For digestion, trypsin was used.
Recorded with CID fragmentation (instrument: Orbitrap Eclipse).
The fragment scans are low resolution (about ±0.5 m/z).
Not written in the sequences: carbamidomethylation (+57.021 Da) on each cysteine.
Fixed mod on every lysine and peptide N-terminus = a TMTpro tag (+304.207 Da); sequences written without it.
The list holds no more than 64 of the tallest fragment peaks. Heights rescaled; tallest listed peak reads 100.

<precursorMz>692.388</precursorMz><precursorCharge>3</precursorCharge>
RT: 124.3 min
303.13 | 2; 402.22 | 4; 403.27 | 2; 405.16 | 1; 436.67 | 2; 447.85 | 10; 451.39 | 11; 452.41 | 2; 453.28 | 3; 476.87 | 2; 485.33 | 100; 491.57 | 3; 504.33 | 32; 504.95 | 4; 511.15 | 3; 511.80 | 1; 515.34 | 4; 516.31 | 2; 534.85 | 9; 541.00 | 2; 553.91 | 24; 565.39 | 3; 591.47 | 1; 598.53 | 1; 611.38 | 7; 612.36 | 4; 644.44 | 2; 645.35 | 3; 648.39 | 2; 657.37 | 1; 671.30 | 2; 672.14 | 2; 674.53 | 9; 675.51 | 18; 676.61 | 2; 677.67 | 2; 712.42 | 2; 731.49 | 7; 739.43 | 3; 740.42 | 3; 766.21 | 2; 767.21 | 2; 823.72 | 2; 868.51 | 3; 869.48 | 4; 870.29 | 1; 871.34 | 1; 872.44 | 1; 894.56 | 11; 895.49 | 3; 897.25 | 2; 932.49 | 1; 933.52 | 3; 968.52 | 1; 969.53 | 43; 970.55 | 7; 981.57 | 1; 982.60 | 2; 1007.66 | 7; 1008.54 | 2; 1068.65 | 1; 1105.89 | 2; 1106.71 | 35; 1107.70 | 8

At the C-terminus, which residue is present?
Lysine, K.

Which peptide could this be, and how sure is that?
{"LALEYIVPCM(ox)NK": "99%"}

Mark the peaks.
[(485.33, "y5++"), (969.53, "y5+"), (1106.71, "b7+"), (504.33, "b6++"), (553.91, "b7++"), (894.56, "b5+"), (451.39, "y1+"), (447.85, "b5++"), (534.85, "y6++"), (1107.70, "b7+ isotope"), (970.55, "y5+ isotope"), (731.49, "b4+"), (1007.66, "b6+"), (565.39, "y2+"), (895.49, "b5+ isotope"), (452.41, "y1+ isotope"), (712.42, "y3+"), (1008.54, "b6+ isotope")]

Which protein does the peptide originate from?
Egl nine homolog 1 (EGLN1, Q9GZT9), residues 193 to 204.

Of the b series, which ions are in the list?
b4, b5, b6 and b7.